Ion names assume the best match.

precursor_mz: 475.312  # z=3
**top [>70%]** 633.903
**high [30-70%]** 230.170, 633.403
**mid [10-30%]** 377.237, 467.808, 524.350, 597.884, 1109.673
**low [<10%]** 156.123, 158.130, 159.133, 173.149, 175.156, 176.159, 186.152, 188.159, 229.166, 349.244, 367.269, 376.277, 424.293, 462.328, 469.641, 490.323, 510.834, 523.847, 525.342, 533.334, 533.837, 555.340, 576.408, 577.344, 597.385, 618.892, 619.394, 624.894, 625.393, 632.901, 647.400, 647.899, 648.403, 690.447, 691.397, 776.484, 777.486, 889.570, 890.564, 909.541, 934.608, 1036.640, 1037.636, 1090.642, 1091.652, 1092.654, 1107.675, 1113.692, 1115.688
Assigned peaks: y1 +K[TMT6plex] (376.277); y4++ +K[TMT6plex]GG (424.293); y6++ +LS (524.350); b1 +[TMT6plex]-F (377.237); b2 +L (490.323); b3 +S (577.344); b4 +K[TMT6plex] (934.608); b4++ (467.808); a1 (349.244); a2 (462.328); prec-NH3+++ (469.641); tag ion (230.170)
Candidate: [TMT6plex]-FLSK[TMT6plex]GGK[TMT6plex]
Assignment confidence: 95%
Monoisotopic mass: 1422.9167 Da
Neutral mass: 1422.914 Da
Residues the ladder does not order: none

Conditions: Organism: Arabidopsis thaliana. Sample conditions: material: seedling. Proteins were digested with trypsin. Instrument: Q Exactive (fragmentation by HCD).